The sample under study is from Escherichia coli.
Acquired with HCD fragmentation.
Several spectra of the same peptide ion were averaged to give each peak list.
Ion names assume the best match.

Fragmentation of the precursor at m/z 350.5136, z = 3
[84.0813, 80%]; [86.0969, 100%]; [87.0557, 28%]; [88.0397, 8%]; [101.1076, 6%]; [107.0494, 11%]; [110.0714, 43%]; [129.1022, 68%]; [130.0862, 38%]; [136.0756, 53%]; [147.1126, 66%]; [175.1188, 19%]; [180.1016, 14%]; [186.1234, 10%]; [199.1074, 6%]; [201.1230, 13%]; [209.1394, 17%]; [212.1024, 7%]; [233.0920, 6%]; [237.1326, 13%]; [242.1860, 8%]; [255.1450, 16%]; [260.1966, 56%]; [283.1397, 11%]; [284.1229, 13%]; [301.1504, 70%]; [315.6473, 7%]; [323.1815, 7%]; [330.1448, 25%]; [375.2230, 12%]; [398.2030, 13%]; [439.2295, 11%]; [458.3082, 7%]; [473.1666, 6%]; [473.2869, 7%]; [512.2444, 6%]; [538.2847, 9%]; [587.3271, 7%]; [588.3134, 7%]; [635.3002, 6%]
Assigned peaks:
84.0813 immonium K-NH3
86.0969 immonium L/I
87.0557 immonium N
88.0397 immonium D
101.1076 a1
129.1022 y1-H2O
130.0862 y1-NH3
136.0756 immonium Y
147.1126 y1
186.1234 b2
212.1024 int. PN
242.1860 y2-H2O
260.1966 y2
283.1397 b3-H2O
284.1229 b3-NH3
301.1504 b3
375.2230 y3
398.2030 b4
512.2444 b5
538.2847 y4
635.3002 y5-NH3
Best hit: KGDPNYDIK
Match confidence: 99%
Protein: Anaerobic ribonucleoside-triphosphate reductase (nrdD, P28903)
Location: 342-350